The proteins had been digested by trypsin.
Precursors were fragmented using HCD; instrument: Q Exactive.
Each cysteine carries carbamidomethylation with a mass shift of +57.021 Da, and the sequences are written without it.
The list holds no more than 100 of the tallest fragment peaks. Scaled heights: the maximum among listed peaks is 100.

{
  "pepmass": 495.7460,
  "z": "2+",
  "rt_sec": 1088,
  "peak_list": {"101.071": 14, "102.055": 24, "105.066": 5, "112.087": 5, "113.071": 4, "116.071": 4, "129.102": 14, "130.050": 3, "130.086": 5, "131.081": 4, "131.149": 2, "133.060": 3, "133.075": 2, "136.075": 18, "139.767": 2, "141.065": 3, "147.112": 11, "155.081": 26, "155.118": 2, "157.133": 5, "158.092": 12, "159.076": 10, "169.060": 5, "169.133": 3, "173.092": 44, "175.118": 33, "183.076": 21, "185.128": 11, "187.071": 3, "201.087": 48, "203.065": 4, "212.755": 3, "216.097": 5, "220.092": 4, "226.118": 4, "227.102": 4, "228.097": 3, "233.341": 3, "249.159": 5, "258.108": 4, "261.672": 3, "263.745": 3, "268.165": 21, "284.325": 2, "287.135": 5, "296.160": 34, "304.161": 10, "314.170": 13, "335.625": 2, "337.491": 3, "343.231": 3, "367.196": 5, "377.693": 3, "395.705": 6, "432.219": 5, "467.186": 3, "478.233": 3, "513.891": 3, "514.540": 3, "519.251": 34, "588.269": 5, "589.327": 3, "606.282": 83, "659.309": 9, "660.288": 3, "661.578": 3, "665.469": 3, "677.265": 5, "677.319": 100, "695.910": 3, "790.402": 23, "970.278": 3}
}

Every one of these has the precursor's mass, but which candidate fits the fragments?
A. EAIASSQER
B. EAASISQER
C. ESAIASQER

Option A: EAIASSQER. Matching the b and y ions to the spectrum gives 10 for A, 7 for B and 4 for C.

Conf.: 99%
What each peak is:
y6	677.319
y5	606.282
b2	201.087
a2	173.092
b3-H2O	296.160
y4	519.251
y1	175.118
a1	102.055
y7	790.402
b2-H2O	183.076
Q immonium	101.071
b3	314.170
y1-NH3	158.092
internal AI	185.128
y2	304.161
internal AS	159.076
y6-H2O	659.309
y7 2+	395.705
internal SQ	216.097
internal AI-CO	157.133
y2-NH3	287.135
R-NH3 immonium	112.087
y3	432.219
y5-H2O	588.269
b4-H2O	367.196
internal AS-CO	131.081
internal QE	258.108
y6-NH3	660.288
internal AS-H2O	141.065